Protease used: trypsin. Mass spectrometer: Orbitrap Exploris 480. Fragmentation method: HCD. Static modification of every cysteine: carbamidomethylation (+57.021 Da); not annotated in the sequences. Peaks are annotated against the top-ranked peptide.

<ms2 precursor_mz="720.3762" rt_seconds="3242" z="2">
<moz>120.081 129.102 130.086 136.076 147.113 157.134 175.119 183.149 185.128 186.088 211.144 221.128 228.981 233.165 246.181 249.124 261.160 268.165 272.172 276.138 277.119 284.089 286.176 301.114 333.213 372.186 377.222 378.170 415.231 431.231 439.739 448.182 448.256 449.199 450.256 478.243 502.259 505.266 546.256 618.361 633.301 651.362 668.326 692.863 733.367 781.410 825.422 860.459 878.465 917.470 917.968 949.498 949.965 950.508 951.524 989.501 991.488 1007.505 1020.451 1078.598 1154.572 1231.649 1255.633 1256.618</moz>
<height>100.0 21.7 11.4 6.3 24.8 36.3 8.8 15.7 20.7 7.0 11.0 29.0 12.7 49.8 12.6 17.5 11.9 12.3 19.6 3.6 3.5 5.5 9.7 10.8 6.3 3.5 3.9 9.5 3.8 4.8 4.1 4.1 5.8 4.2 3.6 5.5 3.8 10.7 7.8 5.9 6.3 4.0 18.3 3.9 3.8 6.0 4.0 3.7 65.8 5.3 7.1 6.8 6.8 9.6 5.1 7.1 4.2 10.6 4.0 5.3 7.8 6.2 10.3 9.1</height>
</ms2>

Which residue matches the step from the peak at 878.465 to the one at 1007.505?
The match is glutamate (E): gap 129.040, residue mass 129.043.

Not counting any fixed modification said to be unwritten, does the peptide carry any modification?
No, none.

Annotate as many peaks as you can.
imm. F	120.08
y(1)-H2O	129.10
y(1)-NH3	130.09
imm. Y	136.08
y(1)	147.11
a(2)	157.13
internal-PI-CO	183.15
b(2)	185.13
internal-PI	211.14
internal-TF-CO	221.13
y(2)	246.18
internal-TF	249.12
b(3)-H2O	268.17
internal-FE	277.12
b(3)	286.18
y(3)	333.21
b(4)-H2O	415.23
internal-PIYG	431.23
y(8)^2	439.74
y(5)	505.27
internal-PIYGD	546.26
y(6)	668.33
y(7)	781.41
y(8)-H2O	860.46
y(8)	878.47
b(8)-H2O	917.47
y(9)-H2O	989.50
y(9)	1007.51
y(10)	1154.57
y(11)	1255.63

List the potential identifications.
- AITFEPIYGDSVK (0.99)

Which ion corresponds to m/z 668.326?
The signal at m/z 668.326 corresponds to y(6), namely the last 6 residues (YGDSVK), charge 1+.

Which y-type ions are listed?
y1, y2, y3, y5, y6, y7, y8, y9, y10 and y11.